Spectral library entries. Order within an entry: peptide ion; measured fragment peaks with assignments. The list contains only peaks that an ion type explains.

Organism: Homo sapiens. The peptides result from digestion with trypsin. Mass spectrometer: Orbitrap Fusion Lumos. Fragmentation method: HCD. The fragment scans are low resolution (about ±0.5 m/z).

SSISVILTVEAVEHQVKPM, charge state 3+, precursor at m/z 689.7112
    175.09(22) b2
    247.07(100) y2
    270.18(39) b3-H2O
    357.18(32) b4-H2O or y3-H2O
    375.15(38) y3 or b4
    456.21(22) b5-H2O or y4-H2O
    474.24(15) y4 or b5
    494.36(25) y13+++
    600.34(16) b12++
    633.95(14) y11++
    684.53(37) y12++
    739.40(21) y6
    797.63(37) y14++ or b15++
    868.51(14) y7
    890.71(37) y16++
    1038.57(16) y9
    1167.58(23) y10
    1168.64(16) y10 13C
    1367.76(21) y12
Estimated probability: 99%

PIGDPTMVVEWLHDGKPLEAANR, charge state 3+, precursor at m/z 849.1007
    183.17(67) a2
    211.21(23) b2
    268.23(10) b3
    383.19(49) b4
    384.20(9) b4 13C
    431.20(10) y4
    604.59(12) y11++ or b11-H2O++
    712.42(5) b7
    722.07(8) y19+++
    770.41(33) y7
    771.40(16) y7 13C
    818.72(9) y14++
    843.35(9) parent-H2O+++
    868.28(16) y15++
    879.57(5) b16-H2O++
    917.72(12) y16++
    955.53(26) y9
    956.52(15) y9 13C
    1033.81(12) y18++
    1039.47(6) b10
    1070.61(19) y10
    1071.62(12) y10 13C
    1073.20(13) y19-H2O++
    1082.37(100) y19++
    1139.85(11) y20++
    1168.36(76) y21++
    1207.62(28) y11
    1208.59(24) y11 13C
    1224.89(17) y22++
    1320.75(11) y12
    1321.75(10) y12 13C
    1506.76(10) y13
    1507.77(6) y13 13C
    1635.81(7) y14
    1636.80(5) y14 13C
    1734.94(6) y15
    1735.95(5) y15 13C
Estimated probability: 99%